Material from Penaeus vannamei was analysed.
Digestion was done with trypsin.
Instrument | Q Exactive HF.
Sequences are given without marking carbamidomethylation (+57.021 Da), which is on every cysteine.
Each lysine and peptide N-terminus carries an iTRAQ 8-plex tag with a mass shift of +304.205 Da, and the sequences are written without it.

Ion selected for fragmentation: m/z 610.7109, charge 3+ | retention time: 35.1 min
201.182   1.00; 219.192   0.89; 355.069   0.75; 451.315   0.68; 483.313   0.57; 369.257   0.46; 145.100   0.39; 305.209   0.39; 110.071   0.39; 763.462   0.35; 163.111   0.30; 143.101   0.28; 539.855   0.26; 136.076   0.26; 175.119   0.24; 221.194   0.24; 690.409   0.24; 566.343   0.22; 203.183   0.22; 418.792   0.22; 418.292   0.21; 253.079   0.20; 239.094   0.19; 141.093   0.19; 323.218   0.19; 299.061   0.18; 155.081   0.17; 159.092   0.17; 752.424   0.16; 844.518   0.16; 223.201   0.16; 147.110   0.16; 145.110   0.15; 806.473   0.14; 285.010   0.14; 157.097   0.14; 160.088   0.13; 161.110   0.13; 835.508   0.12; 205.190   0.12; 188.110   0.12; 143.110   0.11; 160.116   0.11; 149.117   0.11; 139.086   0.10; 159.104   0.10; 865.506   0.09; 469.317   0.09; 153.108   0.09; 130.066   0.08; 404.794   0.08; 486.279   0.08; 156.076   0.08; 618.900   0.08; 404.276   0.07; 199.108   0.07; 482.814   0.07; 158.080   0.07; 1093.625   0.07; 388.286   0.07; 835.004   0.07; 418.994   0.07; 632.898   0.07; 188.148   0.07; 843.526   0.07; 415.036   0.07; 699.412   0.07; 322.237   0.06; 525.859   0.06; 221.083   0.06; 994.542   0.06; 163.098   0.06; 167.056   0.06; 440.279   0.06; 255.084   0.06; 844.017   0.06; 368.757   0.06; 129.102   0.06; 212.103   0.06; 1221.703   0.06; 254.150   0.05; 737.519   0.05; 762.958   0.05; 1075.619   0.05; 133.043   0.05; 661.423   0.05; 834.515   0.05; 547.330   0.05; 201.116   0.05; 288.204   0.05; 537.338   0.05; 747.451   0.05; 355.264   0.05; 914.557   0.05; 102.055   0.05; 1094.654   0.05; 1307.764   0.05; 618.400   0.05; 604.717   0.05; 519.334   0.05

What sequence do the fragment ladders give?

With a charge of 3+, the precursor at m/z 610.7109 amounts to 1829.111 Da as a neutral molecule.

The y ladder begins at 19.018 (water plus a proton) and is read from the C-terminus:
y1 451.315: +432.297 = K(+304.21)
y2 566.343: +115.028 = D
y3 752.424: +186.081 = W
y4 865.506: +113.082 = L/I
y5 994.542: +129.036 = E
y6 1093.625: +99.083 = V
From the last y ion up to MH+: 736.49 = K(+304.21) with the terminal +304.21

This spectrum was matched to KVELWDK, which has a computed mass of 1829.118 Da. These steps cannot tell L from I.

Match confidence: very high, 99%
Annotated peaks:
m/z 451.315: y1
m/z 566.343: y2
m/z 752.424: y3
m/z 865.506: y4
m/z 994.542: y5
m/z 1093.625: y6
m/z 737.519: b1
m/z 369.257: b1++
m/z 418.792: b2++
m/z 483.313: b3++
m/z 539.855: b4++
m/z 632.898: b5++
m/z 690.409: b6++
m/z 1075.619: y6-H2O
m/z 604.717: p-H2O+++
m/z 102.055: imm(E)
m/z 159.092: imm(W)
m/z 305.209: tag ion